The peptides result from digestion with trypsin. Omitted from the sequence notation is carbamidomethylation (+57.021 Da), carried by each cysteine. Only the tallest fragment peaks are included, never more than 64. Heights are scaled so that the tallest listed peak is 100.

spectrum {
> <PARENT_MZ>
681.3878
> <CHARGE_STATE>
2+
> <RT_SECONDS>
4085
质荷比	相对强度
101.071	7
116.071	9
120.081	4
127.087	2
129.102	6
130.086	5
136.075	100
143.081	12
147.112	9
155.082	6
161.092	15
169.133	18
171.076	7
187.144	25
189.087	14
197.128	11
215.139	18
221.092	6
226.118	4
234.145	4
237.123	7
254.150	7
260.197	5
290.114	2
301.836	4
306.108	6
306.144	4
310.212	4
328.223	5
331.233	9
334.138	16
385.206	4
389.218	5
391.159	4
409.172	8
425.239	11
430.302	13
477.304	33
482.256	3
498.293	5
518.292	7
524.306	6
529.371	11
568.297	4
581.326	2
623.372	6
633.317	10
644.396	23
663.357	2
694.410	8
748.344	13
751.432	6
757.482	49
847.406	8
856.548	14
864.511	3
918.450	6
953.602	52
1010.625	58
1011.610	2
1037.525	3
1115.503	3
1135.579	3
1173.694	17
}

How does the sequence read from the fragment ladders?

The precursor sits at m/z 681.3878 with charge 2+, so the neutral mass is 1360.761 Da.

The y-ion series, read from the C-terminus, with a start of 19.018 (water plus a proton):
y1 147.112: +128.094 = K
y2 260.197: +113.085 = L/I
y3 331.233: +71.036 = A
y4 430.302: +99.069 = V
y5 529.371: +99.069 = V
y6 644.396: +115.025 = D
y7 757.482: +113.086 = L/I
y8 856.548: +99.066 = V
y9 953.602: +97.054 = P
y10 1010.625: +57.023 = G
y11 1173.694: +163.069 = Y
Step from the last y ion to MH+: 188.07 = a gap, perhaps G + M, or S + T

b series, N-terminal residue first, counted from a proton (1.007):
b2 189.087: +188.080 = a gap, perhaps G + M, or S + T
b4 409.172: +220.085 = a gap, perhaps G + Y

Sequence with mass gaps: [188.080 Da]YGPVLDVVALK. L = Leu or Ile.

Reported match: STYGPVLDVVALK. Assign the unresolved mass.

ST accounts for the 188.080 gap (calc. 188.080).
Calculated mass 1360.760 Da; observed 1360.761 Da.

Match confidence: 0.99
Fragment annotation:
- 127.087: internal-GP-28
- 129.102: y1-18
- 130.086: y1-17
- 136.075: Imm-Y
- 147.112: y1
- 155.082: internal-GP
- 161.092: a2
- 169.133: internal-PV-28
- 171.076: b2-18
- 189.087: b2
- 197.128: internal-PV
- 221.092: internal-YG
- 254.150: internal-GPV
- 260.197: y2
- 310.212: internal-PVL
- 331.233: y3
- 334.138: b3-18
- 385.206: internal-DVVA
- 391.159: b4-18
- 409.172: b4
- 425.239: internal-PVLD
- 430.302: y4
- 477.304: y9^2+
- 524.306: internal-PVLDV
- 529.371: y5
- 623.372: internal-PVLDVV
- 644.396: y6
- 757.482: y7
- 856.548: y8
- 953.602: y9
- 1010.625: y10
- 1173.694: y11